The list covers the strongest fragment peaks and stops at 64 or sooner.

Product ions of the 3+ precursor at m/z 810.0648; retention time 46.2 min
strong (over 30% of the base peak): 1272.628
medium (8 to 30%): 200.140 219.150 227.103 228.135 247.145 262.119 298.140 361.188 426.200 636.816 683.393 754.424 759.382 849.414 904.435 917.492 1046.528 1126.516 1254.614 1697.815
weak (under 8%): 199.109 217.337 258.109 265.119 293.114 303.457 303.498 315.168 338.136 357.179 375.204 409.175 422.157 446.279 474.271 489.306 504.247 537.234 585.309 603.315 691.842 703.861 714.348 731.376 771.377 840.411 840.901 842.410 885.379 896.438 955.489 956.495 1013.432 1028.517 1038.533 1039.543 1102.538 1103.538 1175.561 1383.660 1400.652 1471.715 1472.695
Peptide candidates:
  VFNLEQPEAQPEEYAGHTGAIK (prob. 99%)
PTMs: none
Calculated mass: 2427.1707 Da
Precursor error: +0.8 ppm
Bond coverage: 14 of 21
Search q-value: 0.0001
Species: Drosophila melanogaster
Measured neutral mass: 2427.173 Da
Order not fixed by the main ion series: V1-F2, P7-E8, G16-H17, T18-K22
Ions assigned: 199.109 int(PE-CO), 200.140 int(NL-CO), 219.150 a2, 227.103 int(PE), 228.135 int(NL), 247.145 b2, 258.109 int(EQ), 262.119 int(FN), 265.119 int(EY-CO), 293.114 int(EY), 298.140 int(PEA), 357.179 int(NLE), 361.188 b3, 375.204 int(FNL), 422.157 int(EEY), 426.200 int(QPEA), 446.279 a4, 474.271 b4, 489.306 y5, 504.247 int(FNLE), 585.309 b5-H2O, 603.315 b5, 636.816 y12^2, 683.393 y7, 691.842 y13-H2O^2, 714.348 b6-NH3, 731.376 b6, 754.424 y8, 840.411 y16-H2O^2, 840.901 y16-NH3^2, 849.414 y16^2, 904.435 y17-H2O^2, 917.492 y9, 1028.517 b9, 1046.528 y10, 1175.561 y11, 1254.614 y12-H2O, 1272.628 y12, 1383.660 y13-NH3, 1471.715 y14, 1697.815 y16

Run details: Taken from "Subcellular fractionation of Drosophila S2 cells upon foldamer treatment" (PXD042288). The biological material was derived from Drosophila melanogaster. The protein sample was treated with trypsin for digestion. The peptide ions were fragmented by HCD; the mass spectrometer was Q Exactive HF.